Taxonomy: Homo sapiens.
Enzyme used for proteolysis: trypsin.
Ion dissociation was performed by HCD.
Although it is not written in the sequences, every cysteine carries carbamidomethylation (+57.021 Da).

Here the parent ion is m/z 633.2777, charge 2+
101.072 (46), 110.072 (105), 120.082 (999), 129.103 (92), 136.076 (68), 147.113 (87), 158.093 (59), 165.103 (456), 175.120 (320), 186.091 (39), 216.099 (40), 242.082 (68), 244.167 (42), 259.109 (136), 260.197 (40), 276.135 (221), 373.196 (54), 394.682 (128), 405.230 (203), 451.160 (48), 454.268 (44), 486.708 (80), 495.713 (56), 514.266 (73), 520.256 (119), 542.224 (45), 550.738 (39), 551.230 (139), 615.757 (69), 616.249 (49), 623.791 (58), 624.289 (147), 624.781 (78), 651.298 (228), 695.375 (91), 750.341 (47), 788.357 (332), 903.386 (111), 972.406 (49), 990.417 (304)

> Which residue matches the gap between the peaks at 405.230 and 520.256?
The interval measures 115.026 and matches aspartate (D), residue mass 115.027.

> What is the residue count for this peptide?
The peptide has 10 residues.

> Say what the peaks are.
y1	175.120
y3	405.230
y4	520.256
y5	651.298
y6	788.357
y6++	394.682
y7	903.386
y8	990.417
y8++	495.713
b2	276.135
y1-NH3	158.093
y8-H2O	972.406
y8-H2O++	486.708
y9-H2O++	550.738
y9-NH3++	551.230
b2-NH3	259.109
int QS	216.099
immonium Q	101.072
immonium H	110.072
immonium F	120.082

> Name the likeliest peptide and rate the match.
FQSN[Deamidated]HMDMVR [firm]

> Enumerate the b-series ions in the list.
b2.

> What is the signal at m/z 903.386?
Ion: y7. m/z: 903.386. Corresponds to the last 7 residues (NHMDMVR), charge 1+.